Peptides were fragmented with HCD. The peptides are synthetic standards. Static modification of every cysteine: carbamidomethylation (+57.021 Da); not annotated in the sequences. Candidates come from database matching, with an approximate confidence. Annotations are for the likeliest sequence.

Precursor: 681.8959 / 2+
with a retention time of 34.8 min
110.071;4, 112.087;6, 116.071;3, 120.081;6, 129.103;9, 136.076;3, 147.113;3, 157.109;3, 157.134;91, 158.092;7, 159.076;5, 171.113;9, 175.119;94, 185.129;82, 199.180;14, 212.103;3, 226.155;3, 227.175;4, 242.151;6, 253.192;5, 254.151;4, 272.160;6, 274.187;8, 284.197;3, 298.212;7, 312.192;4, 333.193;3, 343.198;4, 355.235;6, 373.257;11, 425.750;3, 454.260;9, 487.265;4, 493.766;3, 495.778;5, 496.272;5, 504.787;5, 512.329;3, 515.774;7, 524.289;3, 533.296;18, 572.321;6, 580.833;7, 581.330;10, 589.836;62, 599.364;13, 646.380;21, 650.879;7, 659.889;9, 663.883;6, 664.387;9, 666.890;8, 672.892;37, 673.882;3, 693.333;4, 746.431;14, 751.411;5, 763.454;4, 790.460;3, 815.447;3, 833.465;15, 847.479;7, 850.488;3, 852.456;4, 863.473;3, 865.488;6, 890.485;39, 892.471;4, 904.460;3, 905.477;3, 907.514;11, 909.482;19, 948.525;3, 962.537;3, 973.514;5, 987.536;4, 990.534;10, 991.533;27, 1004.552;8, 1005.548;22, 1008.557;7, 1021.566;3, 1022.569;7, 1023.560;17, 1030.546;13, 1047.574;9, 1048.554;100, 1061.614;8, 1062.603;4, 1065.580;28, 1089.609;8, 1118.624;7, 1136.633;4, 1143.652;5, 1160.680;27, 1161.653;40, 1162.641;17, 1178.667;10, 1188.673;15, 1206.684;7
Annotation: y10-NH3 at 1048.554, y1 at 175.119, a2 at 157.134, b2 at 185.129, y11++ at 589.836, y8-NH3 at 890.485, p-H2O++ at 672.892, y10 at 1065.580, y9-NH3 at 991.533, a12 at 1160.680, y12++ at 646.380, y10++ at 533.296, b12 at 1188.673, y7-NH3 at 833.465, int LI-CO at 199.180, y6-NH3 at 746.431, y5-NH3 at 599.364, y3 at 373.257, y8 at 907.514, y11-NH3++ at 581.330, b10 at 990.534, y11 at 1178.667, y10-H2O at 1047.574, y8++ at 454.260, int IG at 171.113, a11 at 1061.614, y2 at 274.187, b11 at 1089.609, b3 at 298.212, y9 at 1008.557, y1-NH3 at 158.092, y11-H2O++ at 580.833, Imm-R-NH3 at 112.087, int IGT at 272.160, Imm-F at 120.081, b4 at 355.235, int GT at 159.076, y9-NH3++ at 496.272, b10-NH3 at 973.514, y9++ at 504.787, b10++ at 495.778, int LI at 227.175, int IGT-H2O at 254.151, b10-NH3++ at 487.265, y6 at 763.454, y4-NH3 at 512.329, y7++ at 425.750, y1-H2O at 157.109, a10 at 962.537, int LIG at 284.197, y7 at 850.488, y10-H2O++ at 524.289
Possible identities:
1. ALIGTGSFSRVVR, probability 99%
Mods: none; Bonds covered: 10 of 12